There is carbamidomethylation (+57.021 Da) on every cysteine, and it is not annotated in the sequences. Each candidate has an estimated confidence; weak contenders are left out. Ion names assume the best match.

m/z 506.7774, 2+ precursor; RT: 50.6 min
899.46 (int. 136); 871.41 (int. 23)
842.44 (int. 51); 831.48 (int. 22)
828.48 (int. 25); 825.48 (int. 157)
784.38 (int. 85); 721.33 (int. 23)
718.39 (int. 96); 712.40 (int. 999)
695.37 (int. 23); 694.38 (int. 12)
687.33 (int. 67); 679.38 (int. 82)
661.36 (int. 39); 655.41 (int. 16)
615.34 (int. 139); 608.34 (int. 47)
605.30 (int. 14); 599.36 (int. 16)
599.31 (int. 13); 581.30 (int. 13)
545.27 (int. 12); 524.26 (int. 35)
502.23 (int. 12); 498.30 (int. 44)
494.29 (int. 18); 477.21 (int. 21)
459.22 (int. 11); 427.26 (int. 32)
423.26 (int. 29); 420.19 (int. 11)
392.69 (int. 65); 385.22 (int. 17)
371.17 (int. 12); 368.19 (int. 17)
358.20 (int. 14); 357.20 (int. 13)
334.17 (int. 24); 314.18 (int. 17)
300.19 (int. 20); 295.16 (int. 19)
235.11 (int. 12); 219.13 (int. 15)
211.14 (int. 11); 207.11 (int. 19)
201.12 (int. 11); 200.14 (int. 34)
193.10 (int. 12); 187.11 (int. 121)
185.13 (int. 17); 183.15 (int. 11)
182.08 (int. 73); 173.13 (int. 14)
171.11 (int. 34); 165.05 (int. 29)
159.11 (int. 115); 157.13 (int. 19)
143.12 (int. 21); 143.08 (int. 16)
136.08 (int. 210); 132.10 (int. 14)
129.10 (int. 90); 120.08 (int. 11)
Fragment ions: [(182.08, "y1 +Y"), (295.16, "y2 +I"), (423.26, "y3 +K"), (494.29, "y4 +A"), (608.34, "y5 +N"), (679.38, "y6 +A"), (842.44, "y7 +Y"), (899.46, "y8 +G"), (171.11, "b2 +LG"), (334.17, "b3 +Y"), (718.39, "b7"), (831.48, "b8 +I"), (502.23, "b5-NH3"), (143.12, "a2"), (314.18, "internal-NAK"), (385.22, "internal-ANAK"), (420.19, "internal-YANA"), (427.26, "internal-NAKI"), (136.08, "imm. Y")]
Assignment: LGYANAKIY, very high, 99%
Explained intensity: 28% | Bond coverage: 8 of 8 | Measured neutral mass: 1011.540 Da

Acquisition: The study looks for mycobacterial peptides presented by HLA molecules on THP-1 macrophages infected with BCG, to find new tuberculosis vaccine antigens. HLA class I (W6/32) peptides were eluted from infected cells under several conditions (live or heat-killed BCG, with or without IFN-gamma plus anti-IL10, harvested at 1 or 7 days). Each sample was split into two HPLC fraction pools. Conditions of this sample: organism: Homo sapiens infected with Mycobacterium bovis BCG; strain: THP-1; material: macrophage-like cells (PMA-differentiated); treatment: infection with BCG-GFP; extract: HLA class I-bound peptides (W6/32 immunoprecipitation); fraction: pooled odd HPLC fractions. Data were acquired on peptides that had not been treated with a protease. The instrument was Orbitrap Fusion Lumos.